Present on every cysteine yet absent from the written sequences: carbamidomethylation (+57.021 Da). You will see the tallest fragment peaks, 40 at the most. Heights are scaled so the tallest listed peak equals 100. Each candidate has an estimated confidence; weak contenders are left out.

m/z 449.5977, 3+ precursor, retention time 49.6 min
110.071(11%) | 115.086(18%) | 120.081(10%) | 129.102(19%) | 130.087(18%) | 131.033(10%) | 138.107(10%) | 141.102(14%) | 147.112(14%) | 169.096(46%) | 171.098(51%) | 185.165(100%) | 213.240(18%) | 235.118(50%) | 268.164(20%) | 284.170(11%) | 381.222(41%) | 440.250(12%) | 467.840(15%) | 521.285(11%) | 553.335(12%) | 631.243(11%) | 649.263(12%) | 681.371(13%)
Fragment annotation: y1 147.112, y2 284.170, y3 381.222, y7 681.371, b6 553.335, y1-H2O 129.102, y1-NH3 130.087, y5-H2O 521.285, int PAV 268.164, int PAVTA 440.250, imm. H 110.071
Peptide: LPAVTALAAGTPHK
ID confidence: 90%
Lower-ranked matches: none close
Error: -0.4 ppm
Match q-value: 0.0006
Order not fixed by the main ion series: L1-A6, A8-T11

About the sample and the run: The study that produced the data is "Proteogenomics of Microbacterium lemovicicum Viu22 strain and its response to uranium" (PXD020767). The sample comes from Microbacterium sp. LEw-1055. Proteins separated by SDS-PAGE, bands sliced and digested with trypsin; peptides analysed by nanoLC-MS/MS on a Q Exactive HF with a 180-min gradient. Sample details: strain: Viu22. Peptides were generated by digestion with trypsin. Mass spectrometer: Q Exactive HF.